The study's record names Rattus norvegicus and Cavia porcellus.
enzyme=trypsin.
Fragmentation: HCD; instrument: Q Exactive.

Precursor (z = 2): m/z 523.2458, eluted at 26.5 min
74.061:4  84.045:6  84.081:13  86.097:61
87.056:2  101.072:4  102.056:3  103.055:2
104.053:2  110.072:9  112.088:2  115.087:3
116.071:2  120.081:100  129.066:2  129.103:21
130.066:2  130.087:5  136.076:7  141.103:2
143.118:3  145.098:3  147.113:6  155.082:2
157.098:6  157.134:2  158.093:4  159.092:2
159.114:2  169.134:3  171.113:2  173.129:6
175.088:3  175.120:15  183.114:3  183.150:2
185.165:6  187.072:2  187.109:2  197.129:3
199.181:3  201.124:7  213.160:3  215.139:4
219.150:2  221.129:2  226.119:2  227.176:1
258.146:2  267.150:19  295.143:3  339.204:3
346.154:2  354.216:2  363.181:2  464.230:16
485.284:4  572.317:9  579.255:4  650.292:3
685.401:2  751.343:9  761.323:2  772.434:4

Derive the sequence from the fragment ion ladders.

The precursor, m/z 523.2458 with charge state 2+, has neutral mass 1044.477 Da.

From the C-terminus, the y series, with water plus one proton (19.018) as its origin:
y1 175.120: +156.102 = R
y3 363.181: +188.061 = tentatively G + M, or S + T, order unknown
y4 464.230: +101.049 = T
y5 579.255: +115.025 = D
y6 650.292: +71.037 = A
y7 751.343: +101.051 = T
Step from the last y ion to MH+: 294.14 = a gap consistent with F + F

That gives [294.14]TADT[188.061]R; these steps do not settle the rest.

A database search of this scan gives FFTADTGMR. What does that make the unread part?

FF weighs 294.137, for the gap of 294.14.
GM weighs 188.062, for the gap of 188.061.
Whole peptide: calculated 1044.470 Da, measured 1044.477.

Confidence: 99%
Peak labels: y1+ at 175.120, y3+ at 363.181, y4+ at 464.230, y5+ at 579.255, y6+ at 650.292, y7+ at 751.343, b2+ at 295.143, y1-NH3+ at 158.093, y3-NH3+ at 346.154, a2+ at 267.150, int(AD) at 187.072, imm T at 74.061, imm M at 104.053, imm R-NH3 at 112.088, imm F at 120.081